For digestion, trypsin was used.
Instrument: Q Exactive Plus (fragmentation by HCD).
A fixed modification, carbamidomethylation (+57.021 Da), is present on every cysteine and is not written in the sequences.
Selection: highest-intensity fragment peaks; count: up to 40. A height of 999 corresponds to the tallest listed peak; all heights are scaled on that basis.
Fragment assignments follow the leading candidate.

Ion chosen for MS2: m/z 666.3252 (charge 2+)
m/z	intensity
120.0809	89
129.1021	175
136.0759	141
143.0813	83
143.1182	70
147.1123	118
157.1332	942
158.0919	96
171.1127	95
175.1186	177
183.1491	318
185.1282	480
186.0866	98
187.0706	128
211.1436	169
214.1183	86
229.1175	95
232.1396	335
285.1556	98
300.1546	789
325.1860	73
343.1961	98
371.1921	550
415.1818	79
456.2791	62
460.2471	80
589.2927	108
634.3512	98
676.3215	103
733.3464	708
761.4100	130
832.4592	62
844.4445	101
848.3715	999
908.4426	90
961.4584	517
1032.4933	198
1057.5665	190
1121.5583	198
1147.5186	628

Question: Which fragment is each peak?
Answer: 175.12 = y1 +R | 232.14 = y2 +G | 460.25 = y4 +LD | 589.29 = y5 +E | 676.32 = y6 +S | 733.35 = y7 +G | 848.37 = y8 +D | 961.46 = y9 +L | 1032.49 = y10 +A | 1147.52 = y11 +D | 185.13 = b2 +AI | 300.15 = b3 +D | 371.19 = b4 +A | 158.09 = y1-17 | 157.13 = a2 | 343.20 = a4 | 187.07 = internal DA | 229.12 = internal ID | 415.18 = internal DALD

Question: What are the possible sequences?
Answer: {"AIDALDGSELDGR": 0.99}

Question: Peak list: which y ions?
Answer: y1, y2, y4, y5, y6, y7, y8, y9, y10 and y11.